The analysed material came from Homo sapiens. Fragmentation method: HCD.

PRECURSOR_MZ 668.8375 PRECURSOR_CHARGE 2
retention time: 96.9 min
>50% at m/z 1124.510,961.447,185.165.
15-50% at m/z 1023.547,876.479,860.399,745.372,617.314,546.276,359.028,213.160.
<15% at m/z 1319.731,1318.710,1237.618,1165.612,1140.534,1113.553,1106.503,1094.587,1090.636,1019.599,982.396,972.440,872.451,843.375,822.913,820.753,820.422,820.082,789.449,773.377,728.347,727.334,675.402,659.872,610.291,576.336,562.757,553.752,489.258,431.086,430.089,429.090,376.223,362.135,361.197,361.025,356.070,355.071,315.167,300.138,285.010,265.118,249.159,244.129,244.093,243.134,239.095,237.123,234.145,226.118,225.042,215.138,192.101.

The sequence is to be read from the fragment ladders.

For precursor m/z 668.8375 and charge 2+: neutral mass 1335.660 Da.

y series, read from the C-terminus, beginning at water plus a proton (19.018):
y2 361.197: +342.179 = perhaps R + W (order unknown)
y3 489.258: +128.061 = Q
y4 546.276: +57.018 = G
y5 617.314: +71.038 = A
y6 745.372: +128.058 = Q
y7 860.399: +115.027 = D
y8 961.447: +101.048 = T
y9 1124.510: +163.063 = Y
The whole peptide (MH+) lies 212.16 above the last y ion, matching perhaps L/I + V (order unknown)

b fragments, read from the N-terminus, starting with one proton (1.007):
b2 213.160: +212.153 = perhaps L/I + V (order unknown)
b3 376.223: +163.063 = Y

The steps fix [212.153]YTDQAGQ[342.179], where a mass stands for residues that they leave open.

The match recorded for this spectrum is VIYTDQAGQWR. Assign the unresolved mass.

212.153 Da is VI, whose residues add up to 212.152.
342.179 Da is WR, whose residues add up to 342.180.
Whole peptide: calculated 1335.657 Da, measured 1335.660.

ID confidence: 99%
Explained peaks:
185.17  a(2)
213.16  b(2)
237.12  internal YT-CO
244.09  internal DQ
265.12  internal YT
361.20  y(2)
376.22  b(3)
489.26  y(3)
546.28  y(4)
553.75  y(9)-H2O++
562.76  y(9)++
610.29  y(10)-H2O++
617.31  y(5)
728.35  y(6)-NH3
745.37  y(6)
773.38  b(7)-H2O
843.38  y(7)-NH3
860.40  y(7)
961.45  y(8)
1106.50  y(9)-H2O
1124.51  y(9)